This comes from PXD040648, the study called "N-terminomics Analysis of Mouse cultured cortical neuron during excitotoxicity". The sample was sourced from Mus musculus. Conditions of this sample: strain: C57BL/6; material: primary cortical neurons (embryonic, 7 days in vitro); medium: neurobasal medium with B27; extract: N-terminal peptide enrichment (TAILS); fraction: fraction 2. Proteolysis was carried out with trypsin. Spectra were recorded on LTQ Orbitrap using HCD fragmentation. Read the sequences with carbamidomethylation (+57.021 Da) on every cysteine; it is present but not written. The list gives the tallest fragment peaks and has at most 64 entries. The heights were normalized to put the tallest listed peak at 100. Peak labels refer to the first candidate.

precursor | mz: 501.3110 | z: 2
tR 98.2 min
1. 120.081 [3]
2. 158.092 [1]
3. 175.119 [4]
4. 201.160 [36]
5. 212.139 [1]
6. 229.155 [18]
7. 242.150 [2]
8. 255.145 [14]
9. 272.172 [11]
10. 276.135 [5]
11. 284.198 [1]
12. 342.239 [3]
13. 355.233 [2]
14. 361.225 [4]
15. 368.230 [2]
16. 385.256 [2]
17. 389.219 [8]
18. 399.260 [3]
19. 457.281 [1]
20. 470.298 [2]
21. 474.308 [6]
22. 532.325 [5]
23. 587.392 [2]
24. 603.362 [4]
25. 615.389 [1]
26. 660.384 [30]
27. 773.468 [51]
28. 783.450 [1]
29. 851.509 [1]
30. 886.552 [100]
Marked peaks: 175.119 (y1 +R), 272.172 (y2 +P), 385.256 (y3 +I), 532.325 (y4 +F), 603.362 (y5 +A), 660.384 (y6 +G), 773.468 (y7 +L), 886.552 (y8 +L), 229.155 (b2 +(+28.03)-SL), 342.239 (b3 +L), 399.260 (b4 +G), 470.298 (b5 +A), 158.092 (y1-NH3), 255.145 (y2-NH3), 368.230 (y3-NH3), 201.160 (a2), 242.150 (int. LGA), 276.135 (int. GAF), 284.198 (int. LLG), 355.233 (int. LLGA), 389.219 (int. LGAF), 120.081 (immonium F)
Top candidate: (+28.03)-SLLGAFIPR [fairly confident, 90%]
Modified residues: dimethylation on the N-terminus | Precursor error: +0.5 ppm | Share of listed intensity explained: 94% | Bonds covered: 8 of 8 | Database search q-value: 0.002 | Source protein: Testican-1 (Spock1, Q62288) | Precursor neutral mass: 1000.607 Da | Order taken from the database: none